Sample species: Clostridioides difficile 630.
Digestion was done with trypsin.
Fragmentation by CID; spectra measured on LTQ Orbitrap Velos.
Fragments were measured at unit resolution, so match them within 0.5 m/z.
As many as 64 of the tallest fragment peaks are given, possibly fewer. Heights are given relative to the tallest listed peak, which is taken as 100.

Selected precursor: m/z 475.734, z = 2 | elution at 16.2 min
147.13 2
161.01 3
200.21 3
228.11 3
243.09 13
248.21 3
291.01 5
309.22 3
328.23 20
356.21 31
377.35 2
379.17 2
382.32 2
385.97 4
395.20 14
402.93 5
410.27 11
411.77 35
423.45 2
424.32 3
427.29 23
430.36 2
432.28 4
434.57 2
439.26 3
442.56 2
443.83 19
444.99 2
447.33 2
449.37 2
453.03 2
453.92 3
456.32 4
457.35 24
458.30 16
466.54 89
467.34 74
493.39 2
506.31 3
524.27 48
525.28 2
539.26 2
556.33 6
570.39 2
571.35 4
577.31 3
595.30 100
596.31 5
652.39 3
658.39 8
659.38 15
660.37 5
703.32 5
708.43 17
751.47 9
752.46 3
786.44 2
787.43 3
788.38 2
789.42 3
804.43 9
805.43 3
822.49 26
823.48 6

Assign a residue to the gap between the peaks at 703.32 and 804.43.
The interval measures 101.11 and matches threonine (T), residue mass 101.05.

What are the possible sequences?
GANLAEM(+15.99)TK (confident, 99%)

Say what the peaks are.
147.13  y(1)
248.21  y(2)
395.20  y(3)
524.27  y(4)
595.30  y(5)
708.43  y(6)
822.49  y(7)
411.77  y(7)^2
243.09  b(3)
356.21  b(4)
427.29  b(5)
556.33  b(6)
703.32  b(7)
804.43  b(8)
506.31  y(4)-H2O
577.31  y(5)-H2O
410.27  b(5)-NH3
539.26  b(6)-NH3
786.44  b(8)-H2O
787.43  b(8)-NH3
328.23  a(4)
466.54  p-H2O^2
525.28  y(4) iso1
596.31  y(5) iso1
823.48  y(7) iso1

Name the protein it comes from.
Pyruvate, phosphate dikinase (ppdK, Q181Z4), residues 24 to 32.